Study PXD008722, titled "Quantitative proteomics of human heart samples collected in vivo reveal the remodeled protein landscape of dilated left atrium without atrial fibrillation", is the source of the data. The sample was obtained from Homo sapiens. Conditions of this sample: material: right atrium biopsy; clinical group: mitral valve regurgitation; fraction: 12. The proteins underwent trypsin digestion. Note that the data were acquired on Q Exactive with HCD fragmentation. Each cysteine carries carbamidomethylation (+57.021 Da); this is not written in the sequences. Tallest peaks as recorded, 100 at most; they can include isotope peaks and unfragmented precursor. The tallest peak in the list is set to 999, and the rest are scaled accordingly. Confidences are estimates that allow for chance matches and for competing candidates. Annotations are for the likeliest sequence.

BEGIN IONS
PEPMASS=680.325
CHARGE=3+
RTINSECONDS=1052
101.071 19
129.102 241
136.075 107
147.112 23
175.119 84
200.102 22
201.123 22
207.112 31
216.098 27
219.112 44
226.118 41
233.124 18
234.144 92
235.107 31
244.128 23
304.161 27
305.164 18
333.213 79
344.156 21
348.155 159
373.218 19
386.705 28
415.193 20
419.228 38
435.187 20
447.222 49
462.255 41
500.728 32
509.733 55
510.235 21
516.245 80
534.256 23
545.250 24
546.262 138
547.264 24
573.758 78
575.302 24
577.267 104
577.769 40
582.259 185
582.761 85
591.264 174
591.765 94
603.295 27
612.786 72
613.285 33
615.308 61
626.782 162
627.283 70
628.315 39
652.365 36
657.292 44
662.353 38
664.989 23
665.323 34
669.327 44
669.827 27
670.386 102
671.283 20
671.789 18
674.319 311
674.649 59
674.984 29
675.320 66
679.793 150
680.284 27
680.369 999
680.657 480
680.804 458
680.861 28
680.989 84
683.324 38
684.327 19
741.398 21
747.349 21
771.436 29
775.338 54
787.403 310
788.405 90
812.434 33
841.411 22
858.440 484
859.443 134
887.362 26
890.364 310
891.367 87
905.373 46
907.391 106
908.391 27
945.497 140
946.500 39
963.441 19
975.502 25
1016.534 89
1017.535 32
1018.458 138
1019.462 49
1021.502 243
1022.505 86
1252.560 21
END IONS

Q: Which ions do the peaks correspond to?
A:
Imm-Q: 101.07
Imm-Y: 136.08
y1: 175.12
b2: 201.12
int YA-CO: 207.11
int YA: 235.11
int DK: 244.13
int REE: 415.19
b8-H2O^2: 500.73
b8^2: 509.73
b8^2 13C: 510.24
y4: 546.26
y4 13C: 547.26
y9^2: 575.30
b9-H2O^2: 582.26
b9-H2O^2 13C: 582.76
b9^2: 591.26
b9^2 13C: 591.77
b5: 615.31
b10^2: 626.78
b10^2 13C: 627.28
y5-NH3: 657.29
y5: 674.32
y5 13C: 675.32
b11^2: 683.32
b12^2: 747.35
b6: 775.34
y6: 787.40
y6 13C: 788.41
y7-NH3: 841.41
y7: 858.44
y7 13C: 859.44
b7: 890.36
b7 13C: 891.37
y15^2: 963.44
b8: 1018.46
b8 13C: 1019.46
y8: 1021.50
y8 13C: 1022.51
b10: 1252.56

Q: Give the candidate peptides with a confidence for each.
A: ISREECDKYALQS(fo)QQR [probable, 90%]

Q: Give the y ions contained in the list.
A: y1, y4, y5, y6, y7, y8, y9 and y15.

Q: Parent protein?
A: 3-ketoacyl-CoA thiolase, mitochondrial (ACAA2, P42765), residues 174 to 189.

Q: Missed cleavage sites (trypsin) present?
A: The missed-cleavage count is 2, with no cut after R3 and K8.

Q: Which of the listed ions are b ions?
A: b2, b5, b6, b7, b8, b9, b10, b11 and b12.